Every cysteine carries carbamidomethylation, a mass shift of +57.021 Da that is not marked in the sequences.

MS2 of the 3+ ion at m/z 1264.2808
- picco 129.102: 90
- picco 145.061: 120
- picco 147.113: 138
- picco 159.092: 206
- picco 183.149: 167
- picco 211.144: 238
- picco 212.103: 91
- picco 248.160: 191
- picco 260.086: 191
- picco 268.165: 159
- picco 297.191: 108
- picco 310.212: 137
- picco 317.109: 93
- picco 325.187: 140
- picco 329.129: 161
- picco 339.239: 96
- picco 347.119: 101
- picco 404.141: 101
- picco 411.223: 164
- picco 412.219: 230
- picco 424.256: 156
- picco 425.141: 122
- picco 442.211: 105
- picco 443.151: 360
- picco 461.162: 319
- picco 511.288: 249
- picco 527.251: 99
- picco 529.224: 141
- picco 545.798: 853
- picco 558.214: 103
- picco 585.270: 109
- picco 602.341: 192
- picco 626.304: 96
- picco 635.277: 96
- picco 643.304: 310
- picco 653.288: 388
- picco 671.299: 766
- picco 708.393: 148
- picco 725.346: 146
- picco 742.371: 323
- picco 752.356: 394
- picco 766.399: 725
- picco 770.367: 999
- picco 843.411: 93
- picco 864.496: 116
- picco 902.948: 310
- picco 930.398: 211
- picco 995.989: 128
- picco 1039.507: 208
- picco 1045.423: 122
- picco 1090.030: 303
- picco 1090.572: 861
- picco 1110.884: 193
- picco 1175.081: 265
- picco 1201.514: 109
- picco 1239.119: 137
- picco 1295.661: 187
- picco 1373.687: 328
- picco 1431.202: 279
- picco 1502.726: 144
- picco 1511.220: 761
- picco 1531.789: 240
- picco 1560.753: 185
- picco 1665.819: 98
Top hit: SGDSGGPLVCN(+0.98)GVLQGITSWGSEPCALPERPSLYTK, probability 99%
Modified residues: deamidation on N11; Calculated mass: 3789.7978 Da; Share of listed intensity explained: 83%; Protein match: Prostate-specific antigen (KLK3, P07288); Organism: Homo sapiens; Neutral mass: 3789.821 Da; Stretches of unproven order: S1-G2, G12-V13, G16-I17, G21-E23, P24-A26, P28-E29, P31-L33
Ions assigned: 129.10 y1-H2O, 145.06 b2, 147.11 y1, 159.09 W immonium, 183.15 int PL-CO, 211.14 int PL, 212.10 int GGP, 248.16 y2, 260.09 b3, 268.17 int GPL, 310.21 int PLV, 317.11 int GDSG, 325.19 int GGPL, 329.13 int PCA, 347.12 b4, 404.14 b5, 411.22 y3, 442.21 int PCAL, 443.15 b6-H2O, 461.16 b6, 545.80 y9^2, 558.21 b7, 585.27 int PLVCN(+0.98), 602.34 y10^2, 643.30 a8, 653.29 b8-H2O, 671.30 b8, 708.39 y6, 742.37 a9, 752.36 b9-H2O, 766.40 y13^2, 770.37 b9, 864.50 y7, 902.95 y16^2, 930.40 b10, 995.99 y17^2, 1039.51 y18^2, 1045.42 b11, 1090.03 y19^2, 1175.08 y21^2, 1201.51 b13, 1239.12 y22^2, 1295.66 y23^2, 1373.69 y25^2, 1431.20 y26^2, 1502.73 y27-NH3^2, 1511.22 y27^2, 1531.79 y13, 1560.75 y28^2, 1665.82 y30^2

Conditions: Sample species: Homo sapiens. Conditions of this sample: material: prostate tissue (FFPE radical prostatectomy); extract: whole cell protein extract, SAX fractionated; method: Super-SILAC spike-in reference, Q Exactive. How were the ions fragmented? By HCD.